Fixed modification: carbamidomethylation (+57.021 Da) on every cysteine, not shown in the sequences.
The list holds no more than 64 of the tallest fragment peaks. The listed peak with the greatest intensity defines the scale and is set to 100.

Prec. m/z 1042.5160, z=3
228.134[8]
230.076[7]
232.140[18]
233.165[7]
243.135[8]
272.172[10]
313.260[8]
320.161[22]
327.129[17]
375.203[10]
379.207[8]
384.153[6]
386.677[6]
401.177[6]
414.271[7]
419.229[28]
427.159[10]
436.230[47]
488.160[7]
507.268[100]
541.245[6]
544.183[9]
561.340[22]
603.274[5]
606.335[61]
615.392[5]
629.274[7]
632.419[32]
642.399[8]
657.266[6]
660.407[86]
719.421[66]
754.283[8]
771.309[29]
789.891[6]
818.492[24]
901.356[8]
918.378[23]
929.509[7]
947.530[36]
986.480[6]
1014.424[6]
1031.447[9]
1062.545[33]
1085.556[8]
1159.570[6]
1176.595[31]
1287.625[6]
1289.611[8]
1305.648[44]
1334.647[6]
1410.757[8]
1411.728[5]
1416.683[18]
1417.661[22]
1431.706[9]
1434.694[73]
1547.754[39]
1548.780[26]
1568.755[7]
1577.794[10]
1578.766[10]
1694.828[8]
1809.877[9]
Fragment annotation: 228.134 -> int VAG, 230.076 -> int ND, 232.140 -> y(2), 243.135 -> int IE, 272.172 -> b(5)-H2O++, 320.161 -> int TAF, 327.129 -> int PND, 375.203 -> int VAGF, 379.207 -> y(3), 384.153 -> int PNDG, 414.271 -> b(4), 419.229 -> int TAFV, 436.230 -> y(4), 488.160 -> int EEND, 507.268 -> y(5), 544.183 -> int PNDGC, 561.340 -> b(5), 606.335 -> y(6), 642.399 -> b(6)-H2O, 657.266 -> int PNDGCL, 660.407 -> b(6), 719.421 -> y(7), 789.891 -> b(14)++, 818.492 -> y(8), 929.509 -> y(9)-H2O, 947.530 -> y(9), 1062.545 -> y(10), 1159.570 -> y(11)-NH3, 1176.595 -> y(11), 1287.625 -> y(12)-H2O, 1305.648 -> y(12), 1416.683 -> y(13)-H2O, 1417.661 -> y(13)-NH3, 1431.706 -> b(13), 1434.694 -> y(13), 1547.754 -> y(14), 1578.766 -> b(14), 1694.828 -> y(15), 1809.877 -> y(16)
Rank 1: KITAFVPNDGCLN[Deamidated]FIEENDEVLVAGFGR
Certainty: 60%
Competing matches: KITAFVPN[Deamidated]DGCLNFIEENDEVLVAGFGR [35%]
Positional isomers that this scan does not fully resolve.
Observed mass: 3124.526 Da

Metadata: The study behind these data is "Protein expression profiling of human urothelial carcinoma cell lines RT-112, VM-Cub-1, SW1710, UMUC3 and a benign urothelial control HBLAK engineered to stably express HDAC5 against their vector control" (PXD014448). The origin of the sample is Homo sapiens. Sample details: strain: SW1710; material: cultured cells; genotype: empty vector control; health: urothelial carcinoma; medium: DMEM GlutaMAX with 10% fetal calf serum. For digestion, trypsin was used. MS instrument: Q Exactive | fragmentation: HCD.